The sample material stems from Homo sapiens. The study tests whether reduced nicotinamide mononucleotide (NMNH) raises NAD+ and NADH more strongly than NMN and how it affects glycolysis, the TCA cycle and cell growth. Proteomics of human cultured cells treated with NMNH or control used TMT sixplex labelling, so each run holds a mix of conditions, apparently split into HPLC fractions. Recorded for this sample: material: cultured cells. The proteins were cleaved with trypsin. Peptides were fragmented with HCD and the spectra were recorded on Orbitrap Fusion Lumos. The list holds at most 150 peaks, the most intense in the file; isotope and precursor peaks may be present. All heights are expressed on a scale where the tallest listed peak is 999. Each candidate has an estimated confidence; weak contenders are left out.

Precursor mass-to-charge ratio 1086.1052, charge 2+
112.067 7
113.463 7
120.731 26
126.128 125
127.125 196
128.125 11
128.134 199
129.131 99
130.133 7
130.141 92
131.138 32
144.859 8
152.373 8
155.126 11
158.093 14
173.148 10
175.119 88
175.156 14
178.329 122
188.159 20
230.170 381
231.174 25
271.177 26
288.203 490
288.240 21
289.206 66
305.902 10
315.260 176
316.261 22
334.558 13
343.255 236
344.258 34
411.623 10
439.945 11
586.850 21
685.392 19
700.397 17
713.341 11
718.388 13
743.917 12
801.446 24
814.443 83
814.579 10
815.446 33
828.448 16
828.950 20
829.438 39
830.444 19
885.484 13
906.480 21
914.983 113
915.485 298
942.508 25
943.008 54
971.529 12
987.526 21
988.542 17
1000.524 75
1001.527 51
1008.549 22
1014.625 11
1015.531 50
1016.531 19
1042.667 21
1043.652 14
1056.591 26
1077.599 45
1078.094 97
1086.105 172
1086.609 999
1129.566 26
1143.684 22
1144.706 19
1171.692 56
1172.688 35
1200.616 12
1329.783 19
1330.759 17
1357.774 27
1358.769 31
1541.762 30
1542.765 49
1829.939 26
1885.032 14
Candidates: {"(+229.16)-LPMNK(+229.16)EWPSNLDLR": "almost certain, 99%"}
PTMs: a TMT 6/10/11-plex tag on the N-terminus and a TMT 6/10/11-plex tag on K5; Molecular formula: C92[13C]8H161N23[15N]2O26S; Precursor mass error: -0.7 ppm; Share of listed intensity explained: 62%; Cleavages seen: 8 of 13; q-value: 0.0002; Protein's organism: Homo sapiens; Precursor neutral mass: 2170.196 Da
Fragment annotation:
| m/z | ion |
|---|---|
| 288.20 | y2 |
| 230.17 | tag ion |
| 343.26 | b1 |
| 128.13 | tag reporter |
| 127.13 | tag reporter |
| 315.26 | a1 |
| 1086.11 | p++ |
| 126.13 | tag reporter |
| 914.98 | y13++ |
| 129.13 | tag reporter |
| 1078.09 | p-NH3++ isotope |
| 130.14 | tag reporter |
| 175.12 | y1 |
| 814.44 | y7 |
| 1000.52 | y8 |
| 289.21 | y2 isotope |
| 1171.69 | b6 |
| 943.01 | b12++ isotope |
| 1001.53 | y8 isotope |
| 1015.53 | int PMNK(+229.16)EW |
| 1077.60 | p-NH3++ |
| 1172.69 | b6 isotope |
| 344.26 | b1 isotope |
| 815.45 | y7 isotope |
| 131.14 | tag reporter |
| 1358.77 | b7 isotope |
| 1357.77 | b7 |
| 1129.57 | y9 |
| 271.18 | y2-NH3 |
| 231.17 | tag ion isotope |
| 942.51 | b12++ |
| 316.26 | a1 isotope |
| 828.95 | b10++ isotope |
| 1016.53 | int PMNK(+229.16)EW isotope |
| 685.39 | b4 |
| 1329.78 | a7 |
| 828.45 | b10++ |
| 158.09 | y1-NH3 |
| 743.92 | y10++ |
| 128.13 | tag reporter |
| 130.13 | tag reporter |